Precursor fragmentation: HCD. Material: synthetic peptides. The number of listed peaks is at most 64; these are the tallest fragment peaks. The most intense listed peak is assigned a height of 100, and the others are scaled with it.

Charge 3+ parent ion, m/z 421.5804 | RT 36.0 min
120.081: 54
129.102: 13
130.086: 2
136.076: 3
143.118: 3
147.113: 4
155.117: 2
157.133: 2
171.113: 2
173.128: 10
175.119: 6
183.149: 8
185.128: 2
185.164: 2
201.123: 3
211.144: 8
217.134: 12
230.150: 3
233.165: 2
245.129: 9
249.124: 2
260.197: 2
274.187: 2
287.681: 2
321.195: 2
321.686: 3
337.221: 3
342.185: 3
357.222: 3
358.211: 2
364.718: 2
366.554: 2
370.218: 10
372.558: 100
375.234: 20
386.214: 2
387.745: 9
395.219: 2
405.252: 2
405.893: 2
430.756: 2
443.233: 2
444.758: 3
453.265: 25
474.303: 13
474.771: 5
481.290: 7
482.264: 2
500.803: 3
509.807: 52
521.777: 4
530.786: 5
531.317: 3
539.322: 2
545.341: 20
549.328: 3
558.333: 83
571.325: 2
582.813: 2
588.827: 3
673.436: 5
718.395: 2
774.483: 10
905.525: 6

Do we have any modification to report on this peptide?
No reportable modification.

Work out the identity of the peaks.
175.119 is y1 | 274.187 is y2 | 375.234 is y3 | 474.303 is y4 | 545.341 is y5 | 673.436 is y6 | 337.221 is y6 2+ | 774.483 is y7 | 387.745 is y7 2+ | 905.525 is y8 | 453.265 is y8 2+ | 509.807 is y9 2+ | 558.333 is y10 2+ | 372.558 is y10 3+ | 245.129 is b2 | 358.211 is b3 | 718.395 is b6 | 395.219 is b7 2+ | 444.758 is b8 2+ | 357.222 is y3-H2O | 500.803 is y9-H2O 2+ | 549.328 is y10-H2O 2+ | 386.214 is b7-H2O 2+ | 217.134 is a2 | 143.118 is internal AV-CO | 171.113 is internal AV | 173.128 is internal VT-CO | 183.149 is internal PL-CO | 201.123 is internal VT | 211.144 is internal PL | 230.150 is internal TK | 342.185 is internal PLM | 443.233 is internal PLMT | 571.325 is internal PLMTK | 120.081 is immonium F

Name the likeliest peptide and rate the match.
FPLMTKAVTVR
Reliability: near certain, 99%
Could also be: none